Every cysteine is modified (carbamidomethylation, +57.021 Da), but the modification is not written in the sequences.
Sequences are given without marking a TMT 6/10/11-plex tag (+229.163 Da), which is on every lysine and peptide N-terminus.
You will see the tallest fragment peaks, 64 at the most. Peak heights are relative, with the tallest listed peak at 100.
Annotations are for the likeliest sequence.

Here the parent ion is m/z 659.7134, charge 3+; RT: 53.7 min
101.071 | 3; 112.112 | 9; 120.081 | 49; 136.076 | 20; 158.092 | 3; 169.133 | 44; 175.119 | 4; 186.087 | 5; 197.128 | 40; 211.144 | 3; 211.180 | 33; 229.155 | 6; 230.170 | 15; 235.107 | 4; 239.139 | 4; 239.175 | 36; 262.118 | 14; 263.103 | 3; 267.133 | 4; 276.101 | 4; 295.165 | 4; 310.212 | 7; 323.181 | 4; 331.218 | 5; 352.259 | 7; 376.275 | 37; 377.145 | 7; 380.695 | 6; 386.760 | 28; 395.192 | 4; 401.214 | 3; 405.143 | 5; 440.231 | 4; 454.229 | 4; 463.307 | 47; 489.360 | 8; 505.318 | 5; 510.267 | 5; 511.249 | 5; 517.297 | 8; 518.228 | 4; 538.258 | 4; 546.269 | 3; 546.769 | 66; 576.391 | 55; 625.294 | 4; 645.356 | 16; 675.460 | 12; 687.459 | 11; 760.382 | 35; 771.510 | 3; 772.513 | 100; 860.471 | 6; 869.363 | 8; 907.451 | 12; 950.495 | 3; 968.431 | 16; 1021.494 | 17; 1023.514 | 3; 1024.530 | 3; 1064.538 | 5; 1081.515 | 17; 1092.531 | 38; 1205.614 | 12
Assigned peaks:
* 376.275 = y1 +K
* 463.307 = y2 +S
* 576.391 = y3 +L
* 675.460 = y4 +V
* 772.513 = y5 +P
* 386.760 = y5 2+
* 331.218 = b1 +T
* 517.297 = b2 +W
* 645.356 = b3 +Q
* 760.382 = b4 +D
* 907.451 = b5 +F
* 1021.494 = b6 +N
* 1092.531 = b7 +A
* 1205.614 = b8 +L
* 1064.538 = a7
* 158.092 = int. NA-CO
* 169.133 = int. PV-CO
* 186.087 = int. NA
* 197.128 = int. PV
* 211.144 = int. LP
* 235.107 = int. DF-CO
* 262.118 = int. FN
* 263.103 = int. DF
* 310.212 = int. LPV
* 377.145 = int. DFN
* 101.071 = immonium Q
* 120.081 = immonium F
* 230.170 = whole tag
Assignment: TWQDFNALPVLSK, confident, 99%
PTMs: only the fixed ones; Theoretical neutral mass: 1976.1137 Da; Error: +2.4 ppm; Bond coverage: 12 of 12; Precursor neutral mass: 1976.118 Da; Order taken from the database: none

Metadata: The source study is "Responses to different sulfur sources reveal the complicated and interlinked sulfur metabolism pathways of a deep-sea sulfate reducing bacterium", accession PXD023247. Sample source (organism): Oceanidesulfovibrio marinus. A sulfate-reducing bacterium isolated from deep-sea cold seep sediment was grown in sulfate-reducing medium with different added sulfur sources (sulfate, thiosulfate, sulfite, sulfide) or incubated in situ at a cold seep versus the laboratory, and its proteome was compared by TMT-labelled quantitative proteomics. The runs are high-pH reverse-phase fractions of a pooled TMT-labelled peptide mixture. Recorded for this sample: run type: fraction series; strain: CS1; material: cells. Enzyme: trypsin. How were the spectra acquired? On Q Exactive Plus, using HCD.